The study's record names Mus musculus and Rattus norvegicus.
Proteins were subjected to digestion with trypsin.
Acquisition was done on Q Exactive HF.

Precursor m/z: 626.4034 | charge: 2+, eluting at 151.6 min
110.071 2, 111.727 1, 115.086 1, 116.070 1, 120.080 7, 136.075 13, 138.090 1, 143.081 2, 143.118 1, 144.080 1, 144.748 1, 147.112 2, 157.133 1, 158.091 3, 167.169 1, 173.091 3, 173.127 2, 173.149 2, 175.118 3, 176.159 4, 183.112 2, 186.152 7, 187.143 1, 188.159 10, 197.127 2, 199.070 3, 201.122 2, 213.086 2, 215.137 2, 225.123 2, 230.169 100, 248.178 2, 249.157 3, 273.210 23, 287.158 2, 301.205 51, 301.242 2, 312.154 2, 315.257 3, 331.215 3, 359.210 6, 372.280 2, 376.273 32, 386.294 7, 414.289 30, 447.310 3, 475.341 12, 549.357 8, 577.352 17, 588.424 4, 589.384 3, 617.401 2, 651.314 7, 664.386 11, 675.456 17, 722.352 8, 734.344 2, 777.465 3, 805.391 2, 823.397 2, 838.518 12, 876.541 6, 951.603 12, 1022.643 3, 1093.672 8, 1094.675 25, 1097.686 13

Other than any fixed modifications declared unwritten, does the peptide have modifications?
Yes, it bears a TMT 6/10/11-plex tag on the N-terminus and a TMT 6/10/11-plex tag on K7.

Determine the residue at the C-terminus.
K, that is, lysine.

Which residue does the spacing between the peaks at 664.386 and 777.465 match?
The spacing of 113.079 matches leucine or isoleucine (L/I), whose residue mass is 113.084.

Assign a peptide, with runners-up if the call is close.
[TMT6plex]-ALYSLVK[TMT6plex] (near certain)

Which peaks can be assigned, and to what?
376.273 [y1], 475.341 [y2], 588.424 [y3], 675.456 [y4], 838.518 [y5], 951.603 [y6], 301.205 [b1], 414.289 [b2], 577.352 [b3], 664.386 [b4], 777.465 [b5], 876.541 [b6], 273.210 [a1], 386.294 [a2], 549.357 [a3], 617.401 [p-H2O^2], 173.127 [internal SL-CO], 183.112 [internal SL-H2O], 201.122 [internal SL], 136.075 [Imm-Y], 230.169 [whole tag]

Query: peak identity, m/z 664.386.
m/z 664.386: b4, the first 4 residues (ALYS), charge 1+.

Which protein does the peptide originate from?
Lipid droplet-associated hydrolase (Ldah, Q5HZX7, Rattus norvegicus), residues 66 to 72; number of other genes with the same peptide: 1.